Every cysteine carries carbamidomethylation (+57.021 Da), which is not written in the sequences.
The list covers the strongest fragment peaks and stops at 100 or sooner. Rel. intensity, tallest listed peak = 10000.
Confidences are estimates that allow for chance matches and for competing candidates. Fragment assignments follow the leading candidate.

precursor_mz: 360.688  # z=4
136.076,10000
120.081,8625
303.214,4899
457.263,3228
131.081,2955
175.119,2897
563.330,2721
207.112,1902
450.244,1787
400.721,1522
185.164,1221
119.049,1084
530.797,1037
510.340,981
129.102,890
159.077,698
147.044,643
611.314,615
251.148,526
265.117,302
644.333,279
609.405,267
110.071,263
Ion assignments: imm(F) 120.08, imm(Y) 136.08, y1 175.12, a2 265.12, y2 303.21, y6^2+ 400.72, y7^2+ 457.26, y8^2+ 530.80, y5 644.33
Possible identities: {"YESFLRPEDKR": "firm"}
PTMs: none
Monoisotopic mass: 1438.7205 Da
Matched intensity: 66%
Cleavages seen: 6 of 10
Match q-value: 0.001
Source protein: Glutathione S-transferase family protein (PP_0335, Q88QZ9)
Taxon: Pseudomonas putida
Measured neutral mass: 1438.723 Da

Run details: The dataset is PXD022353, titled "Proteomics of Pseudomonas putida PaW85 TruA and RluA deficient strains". The sample was obtained from Pseudomonas putida KT2440. Enzyme: trypsin. Which instrument? LTQ Orbitrap XL.